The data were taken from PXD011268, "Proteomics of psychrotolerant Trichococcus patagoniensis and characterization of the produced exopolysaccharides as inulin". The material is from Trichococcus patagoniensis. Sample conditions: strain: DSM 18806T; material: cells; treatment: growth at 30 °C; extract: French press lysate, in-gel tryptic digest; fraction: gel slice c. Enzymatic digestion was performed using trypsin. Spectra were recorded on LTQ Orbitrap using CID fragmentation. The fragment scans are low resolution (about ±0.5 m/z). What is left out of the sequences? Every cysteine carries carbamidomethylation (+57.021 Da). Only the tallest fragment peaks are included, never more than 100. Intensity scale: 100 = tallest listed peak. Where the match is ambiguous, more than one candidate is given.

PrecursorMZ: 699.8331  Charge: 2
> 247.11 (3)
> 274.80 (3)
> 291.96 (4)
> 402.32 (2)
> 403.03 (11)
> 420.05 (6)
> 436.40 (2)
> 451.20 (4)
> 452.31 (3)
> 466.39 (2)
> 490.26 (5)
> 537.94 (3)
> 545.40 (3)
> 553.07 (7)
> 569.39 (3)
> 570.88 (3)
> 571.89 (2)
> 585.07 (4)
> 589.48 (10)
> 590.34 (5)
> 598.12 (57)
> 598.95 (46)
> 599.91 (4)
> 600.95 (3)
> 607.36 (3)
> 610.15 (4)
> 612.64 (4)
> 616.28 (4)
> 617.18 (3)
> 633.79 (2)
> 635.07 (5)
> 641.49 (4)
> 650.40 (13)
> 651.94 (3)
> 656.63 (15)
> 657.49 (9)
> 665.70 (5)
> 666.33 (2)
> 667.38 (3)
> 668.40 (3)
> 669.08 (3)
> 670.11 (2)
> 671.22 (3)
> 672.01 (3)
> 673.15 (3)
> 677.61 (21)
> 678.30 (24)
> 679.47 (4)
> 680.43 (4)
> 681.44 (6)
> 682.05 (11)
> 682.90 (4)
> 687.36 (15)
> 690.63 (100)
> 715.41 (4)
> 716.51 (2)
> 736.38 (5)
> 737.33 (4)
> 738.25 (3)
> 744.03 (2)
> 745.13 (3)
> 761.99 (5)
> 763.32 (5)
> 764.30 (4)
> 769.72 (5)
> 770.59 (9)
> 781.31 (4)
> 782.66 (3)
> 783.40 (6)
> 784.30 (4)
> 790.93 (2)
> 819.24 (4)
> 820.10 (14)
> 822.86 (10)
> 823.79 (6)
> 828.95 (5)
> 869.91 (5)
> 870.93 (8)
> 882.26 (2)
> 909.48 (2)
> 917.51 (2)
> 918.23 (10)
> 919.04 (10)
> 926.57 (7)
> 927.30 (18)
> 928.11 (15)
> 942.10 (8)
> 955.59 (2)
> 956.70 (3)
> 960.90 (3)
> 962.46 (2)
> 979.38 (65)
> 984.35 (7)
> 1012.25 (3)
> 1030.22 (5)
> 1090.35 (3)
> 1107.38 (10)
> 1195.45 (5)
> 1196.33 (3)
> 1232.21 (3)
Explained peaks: y5 553.07 | y6 +L 666.33 | y7 +D 781.31 | y8 +T 882.26 | y9 +P 979.38 | y10 +Q 1107.38 | b2 +QY 291.96 | b3 +Q 420.05 | b10 1195.45 | y7-18 763.32 | y10-17 1090.35 | b3-17 403.03 | p-18^2 690.63 | b10 13C 1196.33
ID: QYQPTDLSDFGK - 0.99
Modified residues: none
Chemical formula: C62H91N15O22
Mass error: +3.8 ppm
Cleavages seen: 7 of 11
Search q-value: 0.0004
From protein: Isopentenyl-diphosphate delta-isomerase (fni, A0A2T5IMZ0)
Taxon: Trichococcus patagoniensis
Measured neutral mass: 1397.652 Da